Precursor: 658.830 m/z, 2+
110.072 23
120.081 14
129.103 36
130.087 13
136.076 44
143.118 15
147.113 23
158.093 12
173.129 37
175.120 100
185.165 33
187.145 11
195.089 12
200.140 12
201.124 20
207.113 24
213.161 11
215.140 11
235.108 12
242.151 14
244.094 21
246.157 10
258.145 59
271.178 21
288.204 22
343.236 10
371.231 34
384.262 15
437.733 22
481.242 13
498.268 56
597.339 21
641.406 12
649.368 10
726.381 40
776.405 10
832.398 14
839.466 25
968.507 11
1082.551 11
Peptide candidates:
  AYNEIEVPPER - secure
Modified residues: none; Calculated mass: 1315.6408 Da; Matched intensity: 43%; Backbone bonds with an ion: 7 of 10; Observed mass: 1315.645 Da
Fragment ions: 175.120: y1; 498.268: y4; 597.339: y5; 726.381: y6; 839.466: y7; 968.507: y8; 1082.551: y9; 235.108: b2; 158.093: y1-NH3; 481.242: y4-NH3; 207.113: a2; 244.094: int. NE; 136.076: imm(Y)

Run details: Enzyme: trypsin. Fragmentation type: HCD.